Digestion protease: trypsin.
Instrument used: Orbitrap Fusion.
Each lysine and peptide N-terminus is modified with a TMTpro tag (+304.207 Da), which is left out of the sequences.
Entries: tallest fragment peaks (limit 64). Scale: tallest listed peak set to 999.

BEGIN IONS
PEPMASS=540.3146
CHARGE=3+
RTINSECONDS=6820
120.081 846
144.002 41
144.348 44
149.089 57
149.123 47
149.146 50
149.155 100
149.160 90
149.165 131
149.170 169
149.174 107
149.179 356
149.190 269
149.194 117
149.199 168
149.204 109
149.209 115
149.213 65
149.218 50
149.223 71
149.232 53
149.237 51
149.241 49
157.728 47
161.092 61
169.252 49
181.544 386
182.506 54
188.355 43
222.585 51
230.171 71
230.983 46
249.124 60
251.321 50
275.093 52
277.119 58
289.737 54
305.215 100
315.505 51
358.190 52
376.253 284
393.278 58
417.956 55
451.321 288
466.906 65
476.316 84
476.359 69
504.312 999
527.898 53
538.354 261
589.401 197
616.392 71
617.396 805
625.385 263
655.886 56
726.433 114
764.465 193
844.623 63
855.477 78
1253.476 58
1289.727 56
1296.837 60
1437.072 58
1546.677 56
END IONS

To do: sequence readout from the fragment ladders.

With a charge of 3+, the precursor at m/z 540.3146 amounts to 1617.922 Da as a neutral molecule.

y ions in order from the C-terminus, measured from water plus a proton (19.018):
y1 451.321: +432.303 = K(+304.21)
y2 538.354: +87.033 = S
y3 625.385: +87.031 = S
y4 726.433: +101.048 = T
y5 855.477: +129.044 = E
MH+ minus the last y ion: 763.45 = unidentified residues

b series from the N-terminal end, starting value H+ (1.007):
b1 376.253: +375.246 = A with the terminal +304.21
b2 504.312: +128.059 = Q
b3 617.396: +113.084 = L/I
b4 764.465: +147.069 = F

The spectrum is assigned to AQLFETSSK, calculated mass 1617.922 Da. These steps cannot tell L from I.

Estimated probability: 0.99
Labelled peaks:
  120.081 F immonium
  249.124 FE-CO internal
  277.119 FE internal
  305.215 cleaved tag
  376.253 b1
  451.321 y1
  476.316 a2
  504.312 b2
  538.354 y2
  589.401 a3
  617.396 b3
  625.385 y3
  726.433 y4
  764.465 b4
  855.477 y5